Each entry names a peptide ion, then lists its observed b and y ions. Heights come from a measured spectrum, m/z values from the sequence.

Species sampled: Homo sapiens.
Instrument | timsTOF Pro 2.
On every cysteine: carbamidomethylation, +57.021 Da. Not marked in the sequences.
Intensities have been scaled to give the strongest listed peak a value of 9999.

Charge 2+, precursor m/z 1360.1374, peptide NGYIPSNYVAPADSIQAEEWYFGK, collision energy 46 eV
[700.345]=9999 "y5"
[1362.632]=8944 "b13"
[632.304]=7895 "b6"
[335.135]=5263 "b3"
[1008.479]=5263 "b9"
[1357.642]=4211 "y11"
[909.410]=3684 "b8"
[1079.516]=2500 "b10"
[1157.526]=1184 "y9"

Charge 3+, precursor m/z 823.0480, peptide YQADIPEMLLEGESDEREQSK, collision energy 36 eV
[478.193]=9999 "b4"
[825.886]=7587 "y14²⁺"
[1088.507]=7153 "y19²⁺"
[938.933]=7070 "y16²⁺"
[292.129]=6723 "b2"
[891.417]=6376 "y7"
[948.413]=5776 "b8"
[1053.470]=5688 "b18²⁺"
[362.203]=5605 "y3"
[491.246]=5429 "y4"
[1052.989]=5000 "y18²⁺"
[978.449]=4741 "y8"
[1406.639]=4482 "y12"
[995.475]=4397 "y17²⁺"
[1164.513]=4311 "y10"
[1293.555]=4311 "y11"
[647.347]=1810 "y5"
[591.277]=1723 "b5"

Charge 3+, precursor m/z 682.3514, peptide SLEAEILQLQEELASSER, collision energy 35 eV
[791.389]=9999 "y7"
[662.347]=8510 "y6"
[549.263]=6489 "y5"
[997.556]=4575 "b9"
[1048.491]=3191 "y9"
[643.330]=2021 "b6"
[478.226]=958 "y4"

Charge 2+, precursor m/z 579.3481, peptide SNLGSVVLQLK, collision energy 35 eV
[843.530]=9999 "y8"
[501.340]=9735 "y4"
[388.255]=4736 "y3"
[956.614]=3383 "y9"
[600.408]=3271 "y5"
[202.082]=2895 "b2"
[699.476]=2481 "y6"
[315.166]=2256 "b3"
[260.197]=2068 "y2"
[786.508]=1766 "y7"
[459.220]=827 "b5"

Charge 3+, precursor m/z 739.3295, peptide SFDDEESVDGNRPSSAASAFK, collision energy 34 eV
[452.250]=9999 "y4"
[876.413]=8852 "y17²⁺"
[596.807]=8769 "y12²⁺"
[991.440]=7050 "y19²⁺"
[926.385]=6801 "b18²⁺"
[235.108]=6723 "b2"
[350.135]=6230 "b3"
[654.321]=5165 "y13²⁺"
[703.855]=5000 "y14²⁺"
[747.371]=4917 "y15²⁺"
[909.347]=4343 "b8"
[933.927]=4099 "y18²⁺"
[594.325]=4016 "y6"
[723.247]=4016 "b6"
[811.892]=3852 "y16²⁺"
[810.279]=3525 "b7"
[523.287]=3361 "y5"
[768.389]=3195 "y8"
[676.273]=2951 "b12²⁺"
[1135.585]=1968 "y11"
[594.204]=901 "b5"
[1192.607]=738 "y12"
[1493.734]=738 "y15"

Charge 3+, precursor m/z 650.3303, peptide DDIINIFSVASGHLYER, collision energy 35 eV
[932.458]=9999 "y8"
[559.783]=9340 "y10²⁺"
[689.859]=8266 "y12²⁺"
[633.317]=7602 "y11²⁺"
[580.309]=7270 "y4"
[467.225]=6528 "y3"
[861.421]=5537 "y7"
[1265.627]=4133 "y11"
[684.356]=3884 "b6"
[1118.559]=3801 "y10"
[1378.711]=3635 "y12"
[774.389]=3305 "y6"
[344.145]=2561 "b3"
[1031.527]=1736 "y9"